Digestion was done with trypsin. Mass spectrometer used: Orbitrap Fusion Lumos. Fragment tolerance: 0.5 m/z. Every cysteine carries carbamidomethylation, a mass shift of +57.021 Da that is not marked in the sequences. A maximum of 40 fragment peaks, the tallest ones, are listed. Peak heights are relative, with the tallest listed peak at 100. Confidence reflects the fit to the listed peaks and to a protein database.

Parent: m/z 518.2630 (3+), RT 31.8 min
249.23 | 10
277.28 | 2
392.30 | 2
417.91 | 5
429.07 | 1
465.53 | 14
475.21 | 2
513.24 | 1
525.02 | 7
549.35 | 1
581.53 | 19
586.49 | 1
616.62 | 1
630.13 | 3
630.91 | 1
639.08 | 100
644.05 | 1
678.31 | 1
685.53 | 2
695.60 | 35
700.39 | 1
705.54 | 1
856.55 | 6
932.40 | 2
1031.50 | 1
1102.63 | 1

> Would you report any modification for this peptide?
Nope.

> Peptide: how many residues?
A total of 12 residues.

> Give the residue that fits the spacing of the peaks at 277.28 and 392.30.
Subtraction gives 115.02, which matches the residue mass of aspartate (D) (115.03).

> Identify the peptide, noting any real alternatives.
{"YLDLVDRESTWR": "firm, 99%"}

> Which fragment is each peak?
639.08  y10++
695.60  y11++
581.53  y9++
249.23  a2
525.02  y8++
417.91  y6++
630.13  y10-H2O++
277.28  b2
392.30  b3